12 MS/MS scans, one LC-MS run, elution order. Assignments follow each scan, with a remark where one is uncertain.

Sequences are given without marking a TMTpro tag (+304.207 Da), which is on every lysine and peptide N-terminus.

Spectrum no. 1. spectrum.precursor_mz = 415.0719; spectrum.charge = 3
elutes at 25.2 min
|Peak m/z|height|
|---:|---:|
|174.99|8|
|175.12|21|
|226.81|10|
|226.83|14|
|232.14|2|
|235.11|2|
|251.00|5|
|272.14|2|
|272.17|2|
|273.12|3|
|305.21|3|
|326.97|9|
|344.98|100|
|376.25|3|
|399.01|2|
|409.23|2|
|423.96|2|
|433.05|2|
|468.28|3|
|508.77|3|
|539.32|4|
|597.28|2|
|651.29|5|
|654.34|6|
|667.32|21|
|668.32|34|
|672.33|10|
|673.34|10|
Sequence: none found
Neutral mass: 1242.194 Da

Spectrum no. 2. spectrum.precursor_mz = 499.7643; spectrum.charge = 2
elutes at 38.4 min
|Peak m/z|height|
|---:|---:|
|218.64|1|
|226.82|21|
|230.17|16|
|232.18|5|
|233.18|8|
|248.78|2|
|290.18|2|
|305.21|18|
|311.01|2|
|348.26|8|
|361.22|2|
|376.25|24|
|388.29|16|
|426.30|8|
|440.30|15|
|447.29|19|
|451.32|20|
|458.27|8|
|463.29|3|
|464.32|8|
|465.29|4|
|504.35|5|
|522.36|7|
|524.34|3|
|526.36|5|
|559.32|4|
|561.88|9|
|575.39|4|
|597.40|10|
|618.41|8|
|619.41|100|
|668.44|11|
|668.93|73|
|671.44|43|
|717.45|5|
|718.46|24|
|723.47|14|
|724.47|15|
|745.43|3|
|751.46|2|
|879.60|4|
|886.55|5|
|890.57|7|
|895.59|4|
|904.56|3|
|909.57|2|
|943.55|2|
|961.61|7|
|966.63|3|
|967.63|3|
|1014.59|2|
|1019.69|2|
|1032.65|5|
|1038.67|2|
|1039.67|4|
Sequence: no confident match
Neutral mass: 997.514 Da

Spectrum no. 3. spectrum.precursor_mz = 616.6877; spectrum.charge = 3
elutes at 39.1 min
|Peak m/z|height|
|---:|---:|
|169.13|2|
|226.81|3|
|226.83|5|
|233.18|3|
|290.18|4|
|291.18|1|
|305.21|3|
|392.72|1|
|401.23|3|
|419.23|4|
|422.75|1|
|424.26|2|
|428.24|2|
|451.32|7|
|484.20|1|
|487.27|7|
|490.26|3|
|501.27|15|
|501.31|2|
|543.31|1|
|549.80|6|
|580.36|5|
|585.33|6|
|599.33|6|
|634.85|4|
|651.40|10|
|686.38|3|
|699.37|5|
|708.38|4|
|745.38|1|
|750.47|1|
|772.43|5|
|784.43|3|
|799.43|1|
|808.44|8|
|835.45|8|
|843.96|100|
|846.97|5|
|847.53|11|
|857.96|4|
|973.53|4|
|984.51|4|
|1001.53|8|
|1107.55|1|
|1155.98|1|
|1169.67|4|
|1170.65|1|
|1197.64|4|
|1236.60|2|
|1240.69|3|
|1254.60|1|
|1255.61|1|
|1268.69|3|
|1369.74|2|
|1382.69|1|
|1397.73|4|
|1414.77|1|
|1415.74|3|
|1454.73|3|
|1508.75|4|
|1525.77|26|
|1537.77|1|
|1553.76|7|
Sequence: no confident match
Neutral mass: 1847.041 Da

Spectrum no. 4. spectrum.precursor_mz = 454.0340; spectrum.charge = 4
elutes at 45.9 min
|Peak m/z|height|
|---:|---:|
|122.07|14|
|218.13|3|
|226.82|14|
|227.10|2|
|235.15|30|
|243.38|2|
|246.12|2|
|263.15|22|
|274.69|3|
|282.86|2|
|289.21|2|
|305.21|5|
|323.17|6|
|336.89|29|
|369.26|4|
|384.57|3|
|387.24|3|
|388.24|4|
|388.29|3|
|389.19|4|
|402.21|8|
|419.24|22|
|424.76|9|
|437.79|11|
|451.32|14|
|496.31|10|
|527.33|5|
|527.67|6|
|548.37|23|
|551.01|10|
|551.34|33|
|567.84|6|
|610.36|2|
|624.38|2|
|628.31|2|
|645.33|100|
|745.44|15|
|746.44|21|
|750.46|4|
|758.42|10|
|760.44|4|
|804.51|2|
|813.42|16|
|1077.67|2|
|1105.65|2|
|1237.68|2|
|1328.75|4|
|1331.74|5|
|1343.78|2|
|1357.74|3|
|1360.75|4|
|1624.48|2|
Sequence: KHLYDPK
Estimated probability: 60%
Neutral mass: 1812.107 Da
Annotation: 274.69 [y2^2+] | 305.21 [whole tag] | 369.26 [b1^2+] | 437.79 [b2^2+] | 451.32 [y1] | 548.37 [y2] | 624.38 [b5-H2O^2+]

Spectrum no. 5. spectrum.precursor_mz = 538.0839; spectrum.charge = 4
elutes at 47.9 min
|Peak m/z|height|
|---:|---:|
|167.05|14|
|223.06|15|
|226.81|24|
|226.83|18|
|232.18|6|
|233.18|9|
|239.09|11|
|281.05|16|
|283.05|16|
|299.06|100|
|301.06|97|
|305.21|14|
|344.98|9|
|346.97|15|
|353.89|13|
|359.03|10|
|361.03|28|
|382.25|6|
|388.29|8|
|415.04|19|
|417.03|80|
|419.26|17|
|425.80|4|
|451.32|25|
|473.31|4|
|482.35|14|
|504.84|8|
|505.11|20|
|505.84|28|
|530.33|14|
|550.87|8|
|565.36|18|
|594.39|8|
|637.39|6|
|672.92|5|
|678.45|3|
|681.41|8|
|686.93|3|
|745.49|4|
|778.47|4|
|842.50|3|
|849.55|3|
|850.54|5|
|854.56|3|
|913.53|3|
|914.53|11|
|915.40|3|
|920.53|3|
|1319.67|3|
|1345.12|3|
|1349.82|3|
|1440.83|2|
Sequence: KILHSPSPTEK
Estimated probability: 90%
Precursor error: -1.1 ppm; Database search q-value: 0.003; Source protein: Amino acid ABC transporter, periplasmic amino acid-binding (Bd2089, Q6MLC3); Neutral mass: 2148.306 Da
Annotation: 305.21 [whole tag] | 425.80 [b2^2+] | 451.32 [y1] | 482.35 [b3^2+] | 550.87 [b4^2+] | 594.39 [b5^2+] | 681.41 [y3] | 778.47 [y4]

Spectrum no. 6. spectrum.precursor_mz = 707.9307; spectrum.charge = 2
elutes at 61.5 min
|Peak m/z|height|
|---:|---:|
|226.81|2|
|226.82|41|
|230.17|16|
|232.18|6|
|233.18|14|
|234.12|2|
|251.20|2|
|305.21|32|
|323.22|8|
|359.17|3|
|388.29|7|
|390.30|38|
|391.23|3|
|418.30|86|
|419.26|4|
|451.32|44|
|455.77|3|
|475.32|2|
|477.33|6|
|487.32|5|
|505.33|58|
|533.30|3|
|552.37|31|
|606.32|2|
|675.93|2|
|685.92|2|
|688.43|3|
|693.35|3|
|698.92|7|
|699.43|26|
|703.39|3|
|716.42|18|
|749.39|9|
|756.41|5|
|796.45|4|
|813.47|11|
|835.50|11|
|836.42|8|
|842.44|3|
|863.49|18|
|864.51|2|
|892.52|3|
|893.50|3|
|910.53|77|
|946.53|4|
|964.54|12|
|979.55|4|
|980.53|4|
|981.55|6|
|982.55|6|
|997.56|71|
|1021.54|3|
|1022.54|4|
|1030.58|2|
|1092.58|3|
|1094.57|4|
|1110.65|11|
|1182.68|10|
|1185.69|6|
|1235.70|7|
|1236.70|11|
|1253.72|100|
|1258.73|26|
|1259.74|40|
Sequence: ISPNFTK
Estimated probability: 95%
Precursor error: -0.6 ppm; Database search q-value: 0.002; Source protein: GTPase HflX (hflX, Q6MIB6); Neutral mass: 1413.847 Da
Annotation: 305.21 [whole tag] | 359.17 [internal-PNF] | 390.30 [a1] | 418.30 [b1] | 451.32 [y1] | 455.77 [y5^2+] | 477.33 [a2] | 487.32 [b2-H2O] | 505.33 [b2] | 552.37 [y2] | 688.43 [a4] | 698.92 [parent-H2O^2+] | 699.43 [y3] | 716.42 [b4] | 796.45 [y4-NH3] | 813.47 [y4] | 835.50 [a5] | 863.49 [b5] | 892.52 [y5-H2O] | 893.50 [y5-NH3] | 910.53 [y5] | 946.53 [b6-H2O] | 964.54 [b6] | 979.55 [y6-H2O] | 980.53 [y6-NH3] | 997.56 [y6]

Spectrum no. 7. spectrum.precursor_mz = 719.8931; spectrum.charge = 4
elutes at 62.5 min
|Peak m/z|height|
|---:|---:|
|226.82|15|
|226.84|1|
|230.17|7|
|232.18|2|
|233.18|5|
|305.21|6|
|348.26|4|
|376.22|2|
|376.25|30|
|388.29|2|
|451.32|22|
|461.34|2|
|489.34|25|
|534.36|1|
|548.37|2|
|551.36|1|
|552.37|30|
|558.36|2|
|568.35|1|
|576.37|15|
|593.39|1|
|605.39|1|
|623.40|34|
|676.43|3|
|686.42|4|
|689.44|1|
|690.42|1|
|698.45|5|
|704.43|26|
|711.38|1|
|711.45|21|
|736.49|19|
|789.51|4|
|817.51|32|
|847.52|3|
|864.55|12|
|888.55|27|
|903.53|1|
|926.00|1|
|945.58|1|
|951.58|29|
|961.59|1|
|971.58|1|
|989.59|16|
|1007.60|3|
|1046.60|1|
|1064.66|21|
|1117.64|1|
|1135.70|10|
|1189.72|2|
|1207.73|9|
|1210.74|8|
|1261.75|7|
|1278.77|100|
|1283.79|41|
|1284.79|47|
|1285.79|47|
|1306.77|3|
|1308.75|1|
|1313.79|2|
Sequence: no peptide assigned
Neutral mass: 2875.543 Da
A peptide near this m/z would explain some peaks: ALSQLATK, 2+, precursor 720.46. Ions: 451.32 [y1] | 489.34 [b2] | 552.37 [y2] | 576.37 [b3] | 623.40 [y3] | 704.43 [b4] | 736.49 [y4] | 817.51 [b5] | 864.55 [y5] | 888.55 [b6] | 951.58 [y6] | 989.59 [b7] | 1064.66 [y7]

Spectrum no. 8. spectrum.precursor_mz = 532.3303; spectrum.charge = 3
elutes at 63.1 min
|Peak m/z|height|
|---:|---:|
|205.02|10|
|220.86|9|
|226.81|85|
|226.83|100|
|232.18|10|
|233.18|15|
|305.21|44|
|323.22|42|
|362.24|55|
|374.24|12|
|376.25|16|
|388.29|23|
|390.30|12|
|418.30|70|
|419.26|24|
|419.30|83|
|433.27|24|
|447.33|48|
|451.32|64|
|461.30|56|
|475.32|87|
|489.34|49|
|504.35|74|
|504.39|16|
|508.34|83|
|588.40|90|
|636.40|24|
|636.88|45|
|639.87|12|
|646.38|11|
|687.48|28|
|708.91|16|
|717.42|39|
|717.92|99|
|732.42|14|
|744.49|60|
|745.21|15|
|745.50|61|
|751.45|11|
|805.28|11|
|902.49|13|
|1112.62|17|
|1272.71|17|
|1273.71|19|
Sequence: not identified
Neutral mass: 1593.969 Da

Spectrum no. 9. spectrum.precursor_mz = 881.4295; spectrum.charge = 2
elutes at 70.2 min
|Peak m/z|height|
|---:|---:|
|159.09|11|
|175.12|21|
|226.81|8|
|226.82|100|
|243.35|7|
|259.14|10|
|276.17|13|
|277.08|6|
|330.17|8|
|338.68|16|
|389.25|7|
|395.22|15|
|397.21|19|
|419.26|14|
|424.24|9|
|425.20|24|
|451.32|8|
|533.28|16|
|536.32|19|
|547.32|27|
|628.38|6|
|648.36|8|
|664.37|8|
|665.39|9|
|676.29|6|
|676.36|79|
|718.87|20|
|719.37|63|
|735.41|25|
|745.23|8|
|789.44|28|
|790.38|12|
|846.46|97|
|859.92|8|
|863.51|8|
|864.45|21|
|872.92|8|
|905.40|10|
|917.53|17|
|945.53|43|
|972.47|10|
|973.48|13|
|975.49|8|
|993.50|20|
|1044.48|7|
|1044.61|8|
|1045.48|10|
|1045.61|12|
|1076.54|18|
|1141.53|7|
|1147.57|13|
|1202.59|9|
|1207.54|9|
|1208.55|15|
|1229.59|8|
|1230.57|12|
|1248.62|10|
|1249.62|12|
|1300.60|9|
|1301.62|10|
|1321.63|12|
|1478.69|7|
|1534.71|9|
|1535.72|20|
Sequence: unknown
Neutral mass: 1760.844 Da
A peptide near this m/z would explain some peaks: NQEIGVVGGGDTAM(ox)EEAQFLTR, 3+, precursor 881.44. Ions: 175.12 [y1] | 276.17 [y2] | 389.25 [y3] | 536.32 [y4] | 547.32 [b2] | 664.37 [y5] | 676.36 [b3] | 735.41 [y6] | 789.44 [b4] | 846.46 [b5] | 945.53 [b6] | 993.50 [y8]

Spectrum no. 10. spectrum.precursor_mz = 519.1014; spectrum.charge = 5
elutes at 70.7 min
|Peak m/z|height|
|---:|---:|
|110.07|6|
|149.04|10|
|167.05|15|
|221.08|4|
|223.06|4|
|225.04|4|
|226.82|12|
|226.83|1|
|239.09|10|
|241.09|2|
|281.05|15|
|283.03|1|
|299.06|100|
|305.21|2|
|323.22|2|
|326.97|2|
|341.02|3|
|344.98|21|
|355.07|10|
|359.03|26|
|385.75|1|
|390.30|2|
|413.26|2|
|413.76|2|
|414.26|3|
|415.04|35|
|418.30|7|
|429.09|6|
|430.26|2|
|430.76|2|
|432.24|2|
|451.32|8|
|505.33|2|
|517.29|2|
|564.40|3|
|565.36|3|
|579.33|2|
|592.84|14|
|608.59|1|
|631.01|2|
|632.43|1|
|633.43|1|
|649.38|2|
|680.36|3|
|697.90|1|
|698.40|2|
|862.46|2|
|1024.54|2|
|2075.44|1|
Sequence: no confident match
Neutral mass: 2590.471 Da

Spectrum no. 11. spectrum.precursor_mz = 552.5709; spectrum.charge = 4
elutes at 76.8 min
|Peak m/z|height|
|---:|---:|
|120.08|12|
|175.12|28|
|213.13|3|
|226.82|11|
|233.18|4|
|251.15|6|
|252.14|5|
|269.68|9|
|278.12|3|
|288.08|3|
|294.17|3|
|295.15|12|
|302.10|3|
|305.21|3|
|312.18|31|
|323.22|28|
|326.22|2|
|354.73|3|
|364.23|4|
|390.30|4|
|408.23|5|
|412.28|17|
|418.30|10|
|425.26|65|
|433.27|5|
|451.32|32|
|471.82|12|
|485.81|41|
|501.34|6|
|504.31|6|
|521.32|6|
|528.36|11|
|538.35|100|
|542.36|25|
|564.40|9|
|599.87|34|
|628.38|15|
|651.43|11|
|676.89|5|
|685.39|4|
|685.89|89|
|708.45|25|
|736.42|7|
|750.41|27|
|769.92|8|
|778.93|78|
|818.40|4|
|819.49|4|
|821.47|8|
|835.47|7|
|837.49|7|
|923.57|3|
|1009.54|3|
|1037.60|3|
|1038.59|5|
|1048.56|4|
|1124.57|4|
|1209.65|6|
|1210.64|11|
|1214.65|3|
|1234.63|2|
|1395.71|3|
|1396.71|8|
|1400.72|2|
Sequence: unassigned
Neutral mass: 2206.254 Da

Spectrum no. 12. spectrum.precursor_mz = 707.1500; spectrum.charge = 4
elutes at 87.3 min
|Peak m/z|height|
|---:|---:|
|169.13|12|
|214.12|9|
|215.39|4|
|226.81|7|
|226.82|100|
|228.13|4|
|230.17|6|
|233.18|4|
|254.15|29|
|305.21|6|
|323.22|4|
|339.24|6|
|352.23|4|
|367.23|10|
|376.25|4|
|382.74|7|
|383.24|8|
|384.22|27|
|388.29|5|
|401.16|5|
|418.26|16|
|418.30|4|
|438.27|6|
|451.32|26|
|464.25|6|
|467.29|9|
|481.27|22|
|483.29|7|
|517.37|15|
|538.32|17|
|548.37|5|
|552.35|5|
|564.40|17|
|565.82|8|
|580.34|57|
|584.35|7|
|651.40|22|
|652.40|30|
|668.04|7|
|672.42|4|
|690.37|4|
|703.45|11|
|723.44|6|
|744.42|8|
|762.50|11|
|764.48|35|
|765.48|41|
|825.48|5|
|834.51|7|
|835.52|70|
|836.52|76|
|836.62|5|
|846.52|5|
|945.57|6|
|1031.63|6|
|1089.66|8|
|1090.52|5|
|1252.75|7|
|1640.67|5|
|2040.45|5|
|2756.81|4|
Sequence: none found
Neutral mass: 2824.571 Da

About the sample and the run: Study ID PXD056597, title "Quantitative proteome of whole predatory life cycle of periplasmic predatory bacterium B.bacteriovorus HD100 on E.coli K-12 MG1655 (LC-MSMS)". Species sampled: Bdellovibrio bacteriovorus HD100. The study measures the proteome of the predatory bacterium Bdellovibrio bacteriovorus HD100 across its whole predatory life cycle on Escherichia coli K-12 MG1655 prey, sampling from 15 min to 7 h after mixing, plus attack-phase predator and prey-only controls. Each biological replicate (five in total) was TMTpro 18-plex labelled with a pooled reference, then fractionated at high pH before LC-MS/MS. Digestion: trypsin. Note that the instrument was Orbitrap Fusion Lumos.